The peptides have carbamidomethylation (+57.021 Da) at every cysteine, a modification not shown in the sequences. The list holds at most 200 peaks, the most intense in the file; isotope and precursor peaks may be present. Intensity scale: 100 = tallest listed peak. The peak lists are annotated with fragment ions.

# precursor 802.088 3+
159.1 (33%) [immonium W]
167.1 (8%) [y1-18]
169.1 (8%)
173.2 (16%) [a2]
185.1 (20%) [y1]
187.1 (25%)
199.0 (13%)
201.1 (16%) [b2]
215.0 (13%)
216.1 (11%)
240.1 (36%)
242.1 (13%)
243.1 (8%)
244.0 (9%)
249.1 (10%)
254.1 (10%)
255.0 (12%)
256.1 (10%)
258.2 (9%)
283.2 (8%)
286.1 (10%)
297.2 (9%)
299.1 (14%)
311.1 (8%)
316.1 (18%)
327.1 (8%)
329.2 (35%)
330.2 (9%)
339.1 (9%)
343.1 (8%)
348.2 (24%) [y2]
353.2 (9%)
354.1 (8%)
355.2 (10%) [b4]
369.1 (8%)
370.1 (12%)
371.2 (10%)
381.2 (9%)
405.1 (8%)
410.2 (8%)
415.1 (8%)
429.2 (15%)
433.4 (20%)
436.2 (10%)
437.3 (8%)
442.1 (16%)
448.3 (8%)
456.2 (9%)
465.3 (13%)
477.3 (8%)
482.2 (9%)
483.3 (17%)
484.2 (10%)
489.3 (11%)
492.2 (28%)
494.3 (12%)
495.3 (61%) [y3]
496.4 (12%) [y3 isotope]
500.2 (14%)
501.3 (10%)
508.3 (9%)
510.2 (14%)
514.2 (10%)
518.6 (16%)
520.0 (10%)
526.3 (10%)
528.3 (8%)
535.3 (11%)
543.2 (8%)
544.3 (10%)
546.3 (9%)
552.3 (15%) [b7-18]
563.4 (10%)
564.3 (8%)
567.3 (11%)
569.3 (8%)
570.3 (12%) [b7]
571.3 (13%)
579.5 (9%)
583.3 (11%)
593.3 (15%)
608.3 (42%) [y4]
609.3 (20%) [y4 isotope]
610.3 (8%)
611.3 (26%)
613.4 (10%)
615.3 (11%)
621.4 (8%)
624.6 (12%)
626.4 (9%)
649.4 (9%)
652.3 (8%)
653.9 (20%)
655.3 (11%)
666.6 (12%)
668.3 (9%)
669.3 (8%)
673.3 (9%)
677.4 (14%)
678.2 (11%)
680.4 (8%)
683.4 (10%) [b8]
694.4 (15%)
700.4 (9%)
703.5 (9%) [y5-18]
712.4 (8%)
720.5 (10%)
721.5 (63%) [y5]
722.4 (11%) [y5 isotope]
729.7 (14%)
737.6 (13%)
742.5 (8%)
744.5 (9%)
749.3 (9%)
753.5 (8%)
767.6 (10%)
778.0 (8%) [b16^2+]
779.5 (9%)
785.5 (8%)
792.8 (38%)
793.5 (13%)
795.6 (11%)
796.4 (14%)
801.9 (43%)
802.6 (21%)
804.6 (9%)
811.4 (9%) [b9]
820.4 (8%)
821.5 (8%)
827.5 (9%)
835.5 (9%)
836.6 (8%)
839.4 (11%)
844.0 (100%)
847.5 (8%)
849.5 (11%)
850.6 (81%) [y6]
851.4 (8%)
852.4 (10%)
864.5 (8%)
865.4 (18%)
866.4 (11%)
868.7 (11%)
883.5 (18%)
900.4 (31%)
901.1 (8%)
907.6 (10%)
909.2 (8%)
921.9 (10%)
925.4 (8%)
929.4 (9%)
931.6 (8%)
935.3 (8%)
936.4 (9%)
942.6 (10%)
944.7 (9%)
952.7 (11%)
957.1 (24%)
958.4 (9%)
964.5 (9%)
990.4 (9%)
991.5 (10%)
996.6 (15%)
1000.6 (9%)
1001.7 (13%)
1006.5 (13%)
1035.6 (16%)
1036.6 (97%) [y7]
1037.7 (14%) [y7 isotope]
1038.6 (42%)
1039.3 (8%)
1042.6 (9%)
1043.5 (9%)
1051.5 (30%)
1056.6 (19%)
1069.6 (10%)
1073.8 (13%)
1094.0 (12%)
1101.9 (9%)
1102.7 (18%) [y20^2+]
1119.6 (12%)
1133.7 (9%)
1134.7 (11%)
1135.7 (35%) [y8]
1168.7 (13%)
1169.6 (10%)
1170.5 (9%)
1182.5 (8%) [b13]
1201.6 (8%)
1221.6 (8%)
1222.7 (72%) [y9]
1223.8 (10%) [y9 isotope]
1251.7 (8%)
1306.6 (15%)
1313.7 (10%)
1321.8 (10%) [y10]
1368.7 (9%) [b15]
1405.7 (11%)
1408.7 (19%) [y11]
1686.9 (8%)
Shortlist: {"VTPGSGALQGQSVSVWELLFYR[Label:13C(6)15N(4)]": "99%"}
PTMs: a heavy SILAC label on R22 | Formula: C104[13C]6H168N24[15N]4O32 | Explained intensity: 27% | Cleavages seen: 16 of 21 | From protein: Epiplakin (EPPK1, P58107) | Species: Homo sapiens | Residues the ladder does not order: V1-T2, P3-G4, S5-A7, G10-Q11

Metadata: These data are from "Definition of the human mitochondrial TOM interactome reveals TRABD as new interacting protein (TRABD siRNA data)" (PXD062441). Species sampled: Homo sapiens. Protease for the digest: trypsin. The measurements used Orbitrap Ascend as the mass spectrometer and HCD for fragmentation. MS2 resolution: low (0.5 m/z tolerance).